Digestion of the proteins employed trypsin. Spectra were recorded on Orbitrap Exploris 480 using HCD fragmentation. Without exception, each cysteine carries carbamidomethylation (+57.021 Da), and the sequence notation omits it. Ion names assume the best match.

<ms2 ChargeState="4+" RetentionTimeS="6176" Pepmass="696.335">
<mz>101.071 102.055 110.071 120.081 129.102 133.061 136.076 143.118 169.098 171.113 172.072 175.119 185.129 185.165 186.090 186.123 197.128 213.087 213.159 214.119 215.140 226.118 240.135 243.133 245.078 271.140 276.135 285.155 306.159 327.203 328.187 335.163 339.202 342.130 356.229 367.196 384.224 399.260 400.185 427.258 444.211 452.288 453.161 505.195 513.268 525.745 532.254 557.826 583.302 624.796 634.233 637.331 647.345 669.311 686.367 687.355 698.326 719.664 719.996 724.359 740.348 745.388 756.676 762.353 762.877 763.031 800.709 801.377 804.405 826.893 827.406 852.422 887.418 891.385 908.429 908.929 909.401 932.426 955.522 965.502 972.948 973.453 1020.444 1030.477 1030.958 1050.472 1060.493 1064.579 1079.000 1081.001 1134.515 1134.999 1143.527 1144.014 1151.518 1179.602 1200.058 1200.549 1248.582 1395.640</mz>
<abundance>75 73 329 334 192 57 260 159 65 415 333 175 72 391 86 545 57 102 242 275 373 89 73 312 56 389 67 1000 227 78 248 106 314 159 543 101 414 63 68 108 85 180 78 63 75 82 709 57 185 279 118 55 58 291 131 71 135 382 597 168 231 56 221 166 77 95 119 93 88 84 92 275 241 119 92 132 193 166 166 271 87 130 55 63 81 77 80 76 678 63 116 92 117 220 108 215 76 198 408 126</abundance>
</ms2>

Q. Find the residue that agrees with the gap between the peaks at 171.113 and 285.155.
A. Gap 114.042: asparagine (N), residue mass 114.043.

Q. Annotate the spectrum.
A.
175.12: y1 +R
306.16: y2 +M
532.25: y4 +PE
669.31: y5 +H
335.16: y5^2+
740.35: y6 +A
887.42: y7 +F
444.21: y7^2+
1050.47: y8 +Y
525.75: y8^2+
1151.52: y9 +T
1248.58: y10 +P
624.80: y10^2+
1395.64: y11 +F
698.33: y11^2+
826.89: y13^2+ +EK
908.43: y14^2+ +Y
972.95: y15^2+ +E
1030.48: y16^2+ +D
1079.00: y17^2+ +P
719.66: y17^3+
1143.53: y18^2+ +E
1200.06: y19^2+ +I
171.11: b2 +IG
285.16: b3 +N
384.22: b4 +V
1134.52: y9-17
1135.00: y18-17^2+
367.20: b4-17
143.12: a2
356.23: a4
172.07: int(GN)
186.12: int(NV-28)
213.09: int(PD)
214.12: int(NV)
215.14: int(IE-28)
243.13: int(IE)
245.08: int(DE)
271.14: int(GNV)
327.20: int(NVI)
342.13: int(EPD)
505.20: int(PDEY)
634.23: int(PDEYE)
102.06: immonium E
110.07: immonium H
120.08: immonium F
136.08: immonium Y
720.00: y17^3+ isotope
908.93: y14^2+ isotope
973.45: y15^2+ isotope

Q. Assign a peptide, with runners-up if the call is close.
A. IGNVIEPDEYEKFPTYFAHPEMR (very strong, 99%)
Probable second peptide in the scan: VLDVLQSEGYIR, 2+, precursor 696.38. Ions: b2 213.16, b3 328.19, b4 427.26, y5 637.33, y6 724.36, y7 852.42, y8 965.50, y9 1064.58, y10 1179.60